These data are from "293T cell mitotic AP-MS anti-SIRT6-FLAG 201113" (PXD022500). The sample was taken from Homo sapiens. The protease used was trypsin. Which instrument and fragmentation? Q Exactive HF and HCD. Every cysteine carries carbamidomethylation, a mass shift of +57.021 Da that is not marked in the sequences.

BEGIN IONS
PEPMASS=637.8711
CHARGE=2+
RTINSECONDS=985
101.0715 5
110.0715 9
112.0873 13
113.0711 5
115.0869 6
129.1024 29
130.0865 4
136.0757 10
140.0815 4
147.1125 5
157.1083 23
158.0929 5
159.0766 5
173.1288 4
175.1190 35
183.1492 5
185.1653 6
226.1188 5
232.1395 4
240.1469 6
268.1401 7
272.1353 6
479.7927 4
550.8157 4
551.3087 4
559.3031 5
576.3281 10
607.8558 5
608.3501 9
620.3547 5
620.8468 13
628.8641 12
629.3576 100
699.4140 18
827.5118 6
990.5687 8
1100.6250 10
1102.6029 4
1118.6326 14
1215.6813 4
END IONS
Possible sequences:
1. RQYKPLSLNR	confident, 99%
Modifications: none
Monoisotopic mass: 1273.7255 Da
Matched intensity: 68%
Bond coverage: 5 of 9
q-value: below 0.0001
Source protein: Large ribosomal subunit protein uL15m (MRPL15, Q9P015)
Organism: Homo sapiens
Precursor neutral mass: 1273.728 Da
Order not fixed by the main ion series: P5-N9
Labelled peaks:
Imm-Q 101.0715
Imm-R-17 112.0873
Imm-Y 136.0757
y1-18 157.1083
y1-17 158.0929
y1 175.1190
b2-17 268.1401
y2-17 272.1353
b9(2+) 550.8157
y9-17(2+) 551.3087
b4-17 559.3031
b4 576.3281
precursor-18(2+) 628.8641
precursor-17(2+) 629.3576
y6 699.4140
y7 827.5118
y8 990.5687
b9 1100.6250
y9 1118.6326